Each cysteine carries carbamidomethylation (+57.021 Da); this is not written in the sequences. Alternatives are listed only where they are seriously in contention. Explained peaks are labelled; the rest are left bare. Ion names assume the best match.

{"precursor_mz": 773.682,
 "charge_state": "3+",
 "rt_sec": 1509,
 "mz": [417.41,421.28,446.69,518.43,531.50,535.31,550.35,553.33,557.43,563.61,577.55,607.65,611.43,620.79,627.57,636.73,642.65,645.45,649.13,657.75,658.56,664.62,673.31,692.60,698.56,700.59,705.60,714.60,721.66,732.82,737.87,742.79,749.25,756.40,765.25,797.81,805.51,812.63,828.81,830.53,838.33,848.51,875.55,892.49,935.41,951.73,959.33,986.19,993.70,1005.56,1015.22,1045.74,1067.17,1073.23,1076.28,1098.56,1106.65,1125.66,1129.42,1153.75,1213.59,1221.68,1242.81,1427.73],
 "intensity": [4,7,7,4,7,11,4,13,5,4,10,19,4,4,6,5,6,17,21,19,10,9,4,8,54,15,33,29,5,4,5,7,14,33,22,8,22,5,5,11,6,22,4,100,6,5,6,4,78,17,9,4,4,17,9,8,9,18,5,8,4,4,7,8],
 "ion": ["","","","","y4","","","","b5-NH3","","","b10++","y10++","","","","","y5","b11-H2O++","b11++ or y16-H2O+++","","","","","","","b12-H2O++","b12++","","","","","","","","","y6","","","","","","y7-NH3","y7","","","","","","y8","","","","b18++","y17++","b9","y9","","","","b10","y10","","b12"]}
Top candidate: PAYNKDDFFDTISCNQLDR, probability 0.99
Mods: only the fixed ones
Cleavages seen: 9 of 18
Neutral mass: 2318.024 Da
Stretches of unproven order: P1-A2, Y3-F9, Q16-D18

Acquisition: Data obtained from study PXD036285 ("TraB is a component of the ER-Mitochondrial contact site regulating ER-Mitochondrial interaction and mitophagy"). Source species: Arabidopsis thaliana. Sample details: material: cell suspension culture; strain: PSB-D. The protease here was trypsin. The instrument was LTQ Orbitrap Velos. Fragment masses are of low resolution, good to about 0.5 m/z.